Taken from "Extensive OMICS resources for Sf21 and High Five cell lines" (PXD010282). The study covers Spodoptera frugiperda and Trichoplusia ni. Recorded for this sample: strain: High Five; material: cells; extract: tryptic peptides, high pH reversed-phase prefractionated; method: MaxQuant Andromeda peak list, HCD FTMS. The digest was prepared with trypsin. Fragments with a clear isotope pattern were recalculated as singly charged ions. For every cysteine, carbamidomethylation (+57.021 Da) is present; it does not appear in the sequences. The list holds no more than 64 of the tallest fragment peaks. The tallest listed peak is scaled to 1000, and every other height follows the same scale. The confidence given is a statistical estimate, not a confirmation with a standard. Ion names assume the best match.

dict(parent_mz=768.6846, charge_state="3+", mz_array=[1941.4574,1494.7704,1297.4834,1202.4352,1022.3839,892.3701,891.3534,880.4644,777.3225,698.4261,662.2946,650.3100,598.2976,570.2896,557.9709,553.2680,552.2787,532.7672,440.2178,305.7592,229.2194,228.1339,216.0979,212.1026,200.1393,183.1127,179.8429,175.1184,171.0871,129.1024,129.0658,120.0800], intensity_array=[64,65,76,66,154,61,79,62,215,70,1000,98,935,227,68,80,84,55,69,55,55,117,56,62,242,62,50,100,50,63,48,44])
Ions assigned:
175.1184  y1 +R
662.2946  y5
777.3225  y6 +D
891.3534  y7 +N
1022.3839  y8 +M
1297.4834  y10 +QM[Oxidation]
228.1339  b2 +QV
570.2896  b5 +LDN
552.2787  b5-H2O
553.2680  b5-NH3
650.3100  b6-NH3
200.1393  a2
212.1026  int(NP)
Possible sequences:
  QVLDNPLVQQM[Oxidation]MNDPENM[Oxidation]R 85%
  QVLDNPLVQQMM[Oxidation]NDPENM[Oxidation]R 5%
Same sequence; the site is what is uncertain.
Molecular formula: C93H154N28O34S3
Measured neutral mass: 2303.032 Da
Residues the ladder does not order: Q1-V2, L3-N5, P6-Q9, Q10-M11, P15-M18